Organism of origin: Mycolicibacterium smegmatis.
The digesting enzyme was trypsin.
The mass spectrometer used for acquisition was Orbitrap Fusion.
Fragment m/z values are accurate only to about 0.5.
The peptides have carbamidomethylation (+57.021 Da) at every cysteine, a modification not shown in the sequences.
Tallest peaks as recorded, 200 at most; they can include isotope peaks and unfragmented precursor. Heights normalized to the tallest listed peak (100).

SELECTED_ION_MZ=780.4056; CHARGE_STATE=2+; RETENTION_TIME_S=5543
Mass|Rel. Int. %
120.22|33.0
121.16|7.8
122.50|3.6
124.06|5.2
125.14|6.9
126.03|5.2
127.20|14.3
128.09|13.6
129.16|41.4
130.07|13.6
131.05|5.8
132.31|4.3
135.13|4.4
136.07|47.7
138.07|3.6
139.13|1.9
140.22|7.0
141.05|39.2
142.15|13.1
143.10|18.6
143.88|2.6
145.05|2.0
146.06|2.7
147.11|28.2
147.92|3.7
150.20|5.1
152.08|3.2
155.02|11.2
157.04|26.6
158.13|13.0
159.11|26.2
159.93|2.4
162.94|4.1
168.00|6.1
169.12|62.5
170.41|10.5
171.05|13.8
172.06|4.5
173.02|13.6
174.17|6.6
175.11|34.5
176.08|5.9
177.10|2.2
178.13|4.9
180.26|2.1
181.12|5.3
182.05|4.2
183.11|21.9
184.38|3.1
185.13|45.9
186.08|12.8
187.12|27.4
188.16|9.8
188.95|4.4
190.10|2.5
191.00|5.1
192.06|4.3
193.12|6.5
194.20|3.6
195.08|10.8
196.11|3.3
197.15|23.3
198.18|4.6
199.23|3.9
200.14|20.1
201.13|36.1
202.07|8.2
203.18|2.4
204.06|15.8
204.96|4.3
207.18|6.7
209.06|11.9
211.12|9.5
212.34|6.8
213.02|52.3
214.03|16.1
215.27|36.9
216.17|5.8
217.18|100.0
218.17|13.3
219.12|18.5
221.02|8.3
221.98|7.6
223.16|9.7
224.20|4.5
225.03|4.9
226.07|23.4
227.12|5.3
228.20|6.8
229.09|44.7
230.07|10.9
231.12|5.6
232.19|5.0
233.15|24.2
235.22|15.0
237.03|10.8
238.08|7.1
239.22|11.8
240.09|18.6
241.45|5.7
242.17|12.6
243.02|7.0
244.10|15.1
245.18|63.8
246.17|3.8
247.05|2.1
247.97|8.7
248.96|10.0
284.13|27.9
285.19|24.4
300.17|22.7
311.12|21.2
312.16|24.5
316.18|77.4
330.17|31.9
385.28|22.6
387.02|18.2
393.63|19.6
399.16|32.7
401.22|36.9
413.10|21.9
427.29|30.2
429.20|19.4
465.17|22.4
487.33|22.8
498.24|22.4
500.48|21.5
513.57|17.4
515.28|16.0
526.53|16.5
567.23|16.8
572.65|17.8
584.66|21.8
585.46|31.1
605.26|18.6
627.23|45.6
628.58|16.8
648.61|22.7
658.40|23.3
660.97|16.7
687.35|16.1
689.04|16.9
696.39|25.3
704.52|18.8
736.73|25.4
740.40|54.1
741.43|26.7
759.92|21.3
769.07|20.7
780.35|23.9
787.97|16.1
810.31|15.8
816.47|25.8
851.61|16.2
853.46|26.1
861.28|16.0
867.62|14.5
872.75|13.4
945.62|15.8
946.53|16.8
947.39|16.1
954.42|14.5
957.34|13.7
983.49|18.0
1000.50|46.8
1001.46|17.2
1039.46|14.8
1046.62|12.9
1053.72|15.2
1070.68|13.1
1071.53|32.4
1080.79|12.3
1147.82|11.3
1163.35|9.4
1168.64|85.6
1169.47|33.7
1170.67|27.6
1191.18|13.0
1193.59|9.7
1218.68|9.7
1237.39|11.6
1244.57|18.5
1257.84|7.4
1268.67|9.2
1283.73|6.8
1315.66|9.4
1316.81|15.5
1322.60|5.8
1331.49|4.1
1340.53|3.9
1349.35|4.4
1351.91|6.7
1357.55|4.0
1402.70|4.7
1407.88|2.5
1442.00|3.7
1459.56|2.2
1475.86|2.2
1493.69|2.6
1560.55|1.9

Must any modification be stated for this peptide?
No, none to report.

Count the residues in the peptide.
Residues: 13.

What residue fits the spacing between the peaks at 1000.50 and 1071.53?
A residue mass of 71.04, that of alanine (A), matches the observed gap of 71.03.

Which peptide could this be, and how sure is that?
  IMFPAFLLEAHRD	secure

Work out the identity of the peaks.
120.22: imm F, 217.18: a2+, 245.18: b2+, 427.29: y3+ or y7++, 498.24: y4+, 627.23: y5+, 658.40: y11++, 740.40: y6+, 741.43: y6+ iso1, 853.46: y7+, 983.49: y8-NH3+, 1000.50: y8+, 1001.46: y8+ iso1, 1071.53: y9+, 1168.64: y10+, 1169.47: y10+ iso1, 1315.66: y11+

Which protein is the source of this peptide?
Methyltransferase type 11 (MSMEI_6074, I7FMH0), residues 226 to 238 (other genes whose proteins hold it: 1).